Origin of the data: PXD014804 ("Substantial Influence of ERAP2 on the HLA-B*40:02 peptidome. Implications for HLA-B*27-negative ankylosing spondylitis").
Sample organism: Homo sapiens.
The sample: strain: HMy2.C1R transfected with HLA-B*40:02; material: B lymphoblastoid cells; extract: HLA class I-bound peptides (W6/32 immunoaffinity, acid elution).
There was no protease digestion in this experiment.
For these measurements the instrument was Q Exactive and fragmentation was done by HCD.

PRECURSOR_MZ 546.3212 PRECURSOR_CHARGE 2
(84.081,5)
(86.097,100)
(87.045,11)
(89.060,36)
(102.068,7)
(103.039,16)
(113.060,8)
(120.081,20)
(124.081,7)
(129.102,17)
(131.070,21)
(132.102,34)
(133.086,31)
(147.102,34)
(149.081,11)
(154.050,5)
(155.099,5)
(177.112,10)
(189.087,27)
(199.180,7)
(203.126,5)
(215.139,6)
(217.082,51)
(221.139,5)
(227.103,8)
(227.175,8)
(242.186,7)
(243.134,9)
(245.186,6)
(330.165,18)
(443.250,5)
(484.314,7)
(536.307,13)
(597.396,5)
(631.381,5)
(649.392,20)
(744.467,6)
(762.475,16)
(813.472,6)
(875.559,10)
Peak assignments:
* 132.102 = y1 +L
* 536.307 = y4 +KEF
* 649.392 = y5 +L
* 762.475 = y6 +L
* 875.559 = y7 +I
* 217.082 = b2 +SE
* 330.165 = b3 +I
* 443.250 = b4 +L
* 813.472 = b7 +LKE
* 631.381 = y5-H2O
* 744.467 = y6-H2O
* 189.087 = a2
* 199.180 = IL-CO internal
* 215.139 = EI-CO internal
* 227.175 = IL internal
* 242.186 = LK internal
* 243.134 = EI internal
* 484.314 = LLKE internal
* 84.081 = imm. K-NH3
* 86.097 = imm. L/I
* 120.081 = imm. F
Putative peptide: SEILLKEFL
How sure: 99%
Other candidates: n/a
PTMs: none
Chemical formula: C52H86N10O15
Theoretical neutral mass: 1090.6274 Da
Bonds covered: 6 of 8
Species: Homo sapiens
Order not shown by the fragments: S1-E2, K6-E7